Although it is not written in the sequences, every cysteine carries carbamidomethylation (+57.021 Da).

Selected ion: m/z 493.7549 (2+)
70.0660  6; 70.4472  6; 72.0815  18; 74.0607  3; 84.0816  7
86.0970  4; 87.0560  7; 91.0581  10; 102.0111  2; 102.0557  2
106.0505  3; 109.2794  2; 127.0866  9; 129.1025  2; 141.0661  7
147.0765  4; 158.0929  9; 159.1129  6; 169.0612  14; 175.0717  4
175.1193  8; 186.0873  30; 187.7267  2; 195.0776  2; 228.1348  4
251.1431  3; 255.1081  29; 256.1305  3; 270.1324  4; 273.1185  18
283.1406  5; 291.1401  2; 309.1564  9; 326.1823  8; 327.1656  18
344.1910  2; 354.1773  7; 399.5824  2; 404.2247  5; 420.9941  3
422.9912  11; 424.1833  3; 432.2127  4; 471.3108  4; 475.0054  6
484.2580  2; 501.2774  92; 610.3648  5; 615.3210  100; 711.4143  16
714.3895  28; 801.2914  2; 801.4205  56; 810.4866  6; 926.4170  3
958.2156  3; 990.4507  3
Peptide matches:
- ANSVNPGATR (very strong, 99%)
Modifications: none; Molecular formula: C39H67N15O15; Calculated monoisotopic mass: 985.4941 Da; Matched intensity: 71%; Bonds covered: 6 of 9; Order not fixed by the main ion series: A1-N2, G7-T9
Explained peaks:
70.07 → imm. P
72.08 → imm. V
74.06 → imm. T
87.06 → imm. N
158.09 → a2
169.06 → b2-17
175.12 → y1
186.09 → b2
251.14 → y5^2
255.11 → b3-18
273.12 → b3
327.17 → internal-PGAT
354.18 → b4-18
404.22 → y4
501.28 → y5
615.32 → y6
714.39 → y7
801.42 → y8

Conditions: Organism(s): Pseudomonas aeruginosa BWHPSA046. Sample conditions: strain: PAO1; material: total cell lysate; extract: streptavidin enrichment of desthiobiotin-clicked proteins. The proteins were cleaved with trypsin. Instrument = Q Exactive Plus. The peak lists were processed by MaxQuant, which moves fragments of known charge to their 1+ m/z.